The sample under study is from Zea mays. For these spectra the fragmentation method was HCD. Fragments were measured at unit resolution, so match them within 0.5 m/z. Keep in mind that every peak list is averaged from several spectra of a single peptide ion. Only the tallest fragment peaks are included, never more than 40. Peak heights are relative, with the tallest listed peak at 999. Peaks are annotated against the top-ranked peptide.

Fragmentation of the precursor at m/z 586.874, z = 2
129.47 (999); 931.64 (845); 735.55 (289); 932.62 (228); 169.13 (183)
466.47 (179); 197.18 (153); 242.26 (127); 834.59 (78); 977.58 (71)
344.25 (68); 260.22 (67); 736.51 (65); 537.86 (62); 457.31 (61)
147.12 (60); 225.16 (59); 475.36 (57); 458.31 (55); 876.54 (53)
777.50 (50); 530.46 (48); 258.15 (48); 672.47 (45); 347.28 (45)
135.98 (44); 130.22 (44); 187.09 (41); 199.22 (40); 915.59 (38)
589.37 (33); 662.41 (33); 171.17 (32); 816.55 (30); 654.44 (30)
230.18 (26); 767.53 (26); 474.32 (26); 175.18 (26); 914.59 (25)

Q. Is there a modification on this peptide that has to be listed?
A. None to report.

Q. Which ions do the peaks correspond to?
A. 931.64 = y8, 735.55 = y6, 932.62 = y8 13C, 466.47 = y8^2, 242.26 = b2, 834.59 = y7, 260.22 = y2, 736.51 = y6 13C, 147.12 = y1, 225.16 = b2-NH3, 475.36 = y4, 530.46 = y9^2, 347.28 = y3, 130.22 = y1-NH3, 816.55 = y7-H2O, 914.59 = y8-NH3

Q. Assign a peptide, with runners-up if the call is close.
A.
1. LKPVFLQSLK, 99%

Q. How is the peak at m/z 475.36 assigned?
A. m/z: 475.36 | Ion: y4 | Description: the last 4 residues (QSLK), charge 1+

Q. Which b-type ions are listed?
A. b2.

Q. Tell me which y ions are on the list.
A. y1, y2, y3, y4, y6, y7, y8 and y9.